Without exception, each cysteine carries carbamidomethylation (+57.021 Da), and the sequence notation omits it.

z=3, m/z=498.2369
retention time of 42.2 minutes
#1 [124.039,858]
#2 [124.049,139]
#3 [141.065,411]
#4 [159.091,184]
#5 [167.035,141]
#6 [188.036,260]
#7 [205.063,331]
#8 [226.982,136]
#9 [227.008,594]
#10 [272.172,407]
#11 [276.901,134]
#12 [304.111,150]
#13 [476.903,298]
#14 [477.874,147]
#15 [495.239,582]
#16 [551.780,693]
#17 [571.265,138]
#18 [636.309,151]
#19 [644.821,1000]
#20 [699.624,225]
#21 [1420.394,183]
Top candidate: GM[Oxidation]WICQICRPR [0.90]
Mods: oxidation on M2 | Elemental formula: C62H101N21O16S3 | Calculated monoisotopic mass: 1491.6897 Da | Precursor mass error: -0.6 ppm | Explained intensity: 57% | Bond coverage: 4 of 10 | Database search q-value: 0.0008 | Species: Homo sapiens | Measured neutral mass: 1491.689 Da | Residues whose order the peaks leave open: G1-M2, C5-R9, P10-R11
Ions assigned: y9^2 = 644.82, y8^2 = 551.78, y7^2 = 495.24, b2-CH4SO = 141.07, y2 = 272.17, b2 = 205.06, precursor-CH4SO^3 = 476.90, imm W = 159.09, y9-NH3^2 = 636.31

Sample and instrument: Derived from Homo sapiens. Digestion: trypsin. MS instrument: Orbitrap Exploris 480 | fragmentation: HCD.